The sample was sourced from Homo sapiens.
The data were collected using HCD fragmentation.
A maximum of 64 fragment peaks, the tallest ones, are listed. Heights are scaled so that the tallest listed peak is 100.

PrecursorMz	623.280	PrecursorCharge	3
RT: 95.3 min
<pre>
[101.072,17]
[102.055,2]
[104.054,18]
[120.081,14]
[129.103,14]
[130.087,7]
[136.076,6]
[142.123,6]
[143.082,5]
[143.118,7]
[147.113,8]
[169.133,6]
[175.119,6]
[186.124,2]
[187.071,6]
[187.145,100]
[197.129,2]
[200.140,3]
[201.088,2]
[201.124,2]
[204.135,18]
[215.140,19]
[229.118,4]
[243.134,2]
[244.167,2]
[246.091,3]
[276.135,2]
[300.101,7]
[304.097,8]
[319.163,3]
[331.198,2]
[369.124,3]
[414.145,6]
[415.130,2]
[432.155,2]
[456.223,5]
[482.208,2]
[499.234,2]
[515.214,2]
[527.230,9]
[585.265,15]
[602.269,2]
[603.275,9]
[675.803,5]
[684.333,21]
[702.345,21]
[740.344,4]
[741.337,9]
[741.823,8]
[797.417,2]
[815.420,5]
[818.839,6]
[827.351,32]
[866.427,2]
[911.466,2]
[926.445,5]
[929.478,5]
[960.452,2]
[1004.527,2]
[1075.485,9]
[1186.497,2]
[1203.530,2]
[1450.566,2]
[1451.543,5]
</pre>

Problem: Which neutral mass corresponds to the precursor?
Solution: 1866.818 Da, i.e. (m/z − 1.00728) × 3.

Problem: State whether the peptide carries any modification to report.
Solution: Yes, the following: deamidation on N8.

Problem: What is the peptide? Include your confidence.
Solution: TIGDMFQN[Deamidated]QDRNQDGK
Match confidence: 85%
Other candidates: TIGDMFQNQDRN[Deamidated]QDGK (5%)
The site of the modification is ambiguous.

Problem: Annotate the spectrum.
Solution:
m/z 147.113: y1
m/z 204.135: y2
m/z 319.163: y3
m/z 960.452: y8
m/z 1075.485: y9
m/z 1203.530: y10
m/z 602.269: y10²⁺
m/z 675.803: y11²⁺
m/z 741.337: y12²⁺
m/z 827.351: y14²⁺
m/z 215.140: b2
m/z 129.103: y1-H2O
m/z 130.087: y1-NH3
m/z 186.124: y2-H2O
m/z 1186.497: y10-NH3
m/z 818.839: y14-NH3²⁺
m/z 197.129: b2-H2O
m/z 187.145: a2
m/z 244.167: a3
m/z 276.135: internal FQ
m/z 304.097: internal GDM
m/z 101.072: Imm-Q
m/z 104.054: Imm-M
m/z 120.081: Imm-F